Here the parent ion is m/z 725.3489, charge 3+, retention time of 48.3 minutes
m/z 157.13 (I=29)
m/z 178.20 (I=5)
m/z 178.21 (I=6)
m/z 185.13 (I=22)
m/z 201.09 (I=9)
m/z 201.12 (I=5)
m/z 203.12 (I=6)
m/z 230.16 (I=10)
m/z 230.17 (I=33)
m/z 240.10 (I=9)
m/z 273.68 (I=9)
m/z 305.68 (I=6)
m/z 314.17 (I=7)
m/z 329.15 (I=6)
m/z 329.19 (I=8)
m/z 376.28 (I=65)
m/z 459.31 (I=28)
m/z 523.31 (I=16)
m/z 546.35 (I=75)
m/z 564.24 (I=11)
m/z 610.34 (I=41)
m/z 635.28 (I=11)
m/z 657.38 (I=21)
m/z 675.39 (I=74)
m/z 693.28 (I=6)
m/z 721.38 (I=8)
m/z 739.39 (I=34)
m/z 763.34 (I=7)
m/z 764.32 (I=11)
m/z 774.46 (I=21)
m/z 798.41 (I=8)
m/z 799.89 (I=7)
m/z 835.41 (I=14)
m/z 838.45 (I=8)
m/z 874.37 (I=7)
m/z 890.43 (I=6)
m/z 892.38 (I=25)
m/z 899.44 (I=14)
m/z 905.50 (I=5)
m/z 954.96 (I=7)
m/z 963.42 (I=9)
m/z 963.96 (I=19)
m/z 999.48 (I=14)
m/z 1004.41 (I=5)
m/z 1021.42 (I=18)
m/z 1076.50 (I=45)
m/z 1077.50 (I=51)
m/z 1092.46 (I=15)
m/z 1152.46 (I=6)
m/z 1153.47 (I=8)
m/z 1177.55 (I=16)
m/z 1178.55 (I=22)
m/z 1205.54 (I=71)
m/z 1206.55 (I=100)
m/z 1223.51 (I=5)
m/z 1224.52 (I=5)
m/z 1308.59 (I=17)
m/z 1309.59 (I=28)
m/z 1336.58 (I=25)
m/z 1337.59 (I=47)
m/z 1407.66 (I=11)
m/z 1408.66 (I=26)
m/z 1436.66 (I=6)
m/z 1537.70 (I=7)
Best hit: LAEQAERYDEMVESM[Oxidation]K[TMT6plex] (99%)
Modifications: oxidation on M15 and a TMT 6/10/11-plex tag on K16
Calculated mass: 2173.0234 Da
Mass error: +0.7 ppm
Bond coverage: 10 of 15
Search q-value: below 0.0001
From protein: 14-3-3 protein epsilon (Ywhae, P62259)
Residues: 13-28
Residues whose order the peaks leave open: L1-A2, Q4-R7, Y8-D9
Fragment annotation:
376.28 y(1)
523.31 y(2)
610.34 y(3)
305.68 y(3)²⁺
739.39 y(4)
838.45 y(5)
185.13 b(2)
314.17 b(3)
798.41 b(7)
1076.50 b(9)
1205.54 b(10)
1336.58 b(11)
459.31 y(2)-CH4SO
546.35 y(3)-CH4SO
273.68 y(3)-CH4SO²⁺
675.39 y(4)-CH4SO
721.38 y(4)-H2O
774.46 y(5)-CH4SO
905.50 y(6)-CH4SO
157.13 a(2)
1177.55 a(10)
1308.59 a(11)
329.15 internal AEQ
564.24 internal ERYD
230.17 tag ion
1077.50 b(9)+i
1178.55 a(10)+i
1206.55 b(10)+i

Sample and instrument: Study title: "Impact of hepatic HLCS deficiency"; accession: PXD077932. In terms of species, the sample is from Mus musculus. The sample: run type: fraction series; material: liver; genotype: Hlcs floxed; time: 24 h fasted; tmt mix: eGFP-injected control and iCre-injected Hlcs liver knockout; fraction: 3. Protein digestion was performed with trypsin. The instrument in this experiment was Orbitrap Fusion Lumos; ions were fragmented by HCD.